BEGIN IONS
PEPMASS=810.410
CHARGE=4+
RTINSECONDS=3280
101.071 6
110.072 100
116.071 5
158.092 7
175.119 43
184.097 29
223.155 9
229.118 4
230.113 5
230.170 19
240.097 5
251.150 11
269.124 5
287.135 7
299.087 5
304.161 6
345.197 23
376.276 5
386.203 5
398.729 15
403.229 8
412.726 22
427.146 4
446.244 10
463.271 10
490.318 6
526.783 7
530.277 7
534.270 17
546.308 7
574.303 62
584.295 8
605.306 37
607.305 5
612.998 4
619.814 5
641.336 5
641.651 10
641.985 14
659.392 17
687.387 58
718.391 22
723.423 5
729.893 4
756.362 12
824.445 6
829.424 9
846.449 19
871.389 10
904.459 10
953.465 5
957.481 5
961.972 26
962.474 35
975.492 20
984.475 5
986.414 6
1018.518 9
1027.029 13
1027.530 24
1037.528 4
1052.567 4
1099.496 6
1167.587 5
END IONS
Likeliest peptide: (+229.16)-DTQLHLDDALRGQDDLK(+100.02)EQLAMVER - 90%
Formula: C133[13C]4H225N38[15N]O49S | Backbone bonds with an ion: 19 of 24 | Protein: Myosin-4 (Myh4, Q5SX39) | Species: Mus musculus | Observed mass: 3237.611 Da
Marked peaks: 101.07 [imm. Q] | 110.07 [imm. H] | 158.09 [y1-NH3] | 175.12 [y1] | 223.16 [internal LH-CO] | 229.12 [internal LD] | 230.11 [internal TQ] | 230.17 [cleaved tag] | 251.15 [internal LH] | 287.14 [y2-NH3] | 304.16 [y2] | 345.20 [b1] | 386.20 [y3-NH3] | 403.23 [y3] | 412.73 [b5^2] | 446.24 [b2] | 526.78 [b7^2] | 534.27 [y4] | 546.31 [a3] | 574.30 [b3] | 584.30 [b8^2] | 605.31 [y5] | 619.81 [b9^2] | 641.65 [b15^3] | 641.99 [b15^3 13C] | 659.39 [a4] | 687.39 [b4] | 718.39 [y6] | 824.45 [b5] | 829.42 [y7-NH3] | 846.45 [y7] | 904.46 [b14^2] | 953.47 [b15-NH3^2] | 957.48 [y8-H2O] | 961.97 [b15^2] | 962.47 [b15^2 13C] | 975.49 [y8] | 1018.52 [b16^2] | 1167.59 [b8]

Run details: The sample was prepared from Mus musculus. Sample details: strain: C57BL/6 background; material: tibialis anterior muscle; health: mixed: healthy and Duchenne muscular dystrophy models; time: 16 weeks of age; multiplexed genotypes: wild type, mdx, mdx52 (3 mice each); fraction: IEF fraction 13. Digestion: trypsin. Peptides were fragmented with HCD and the spectra were recorded on Q Exactive.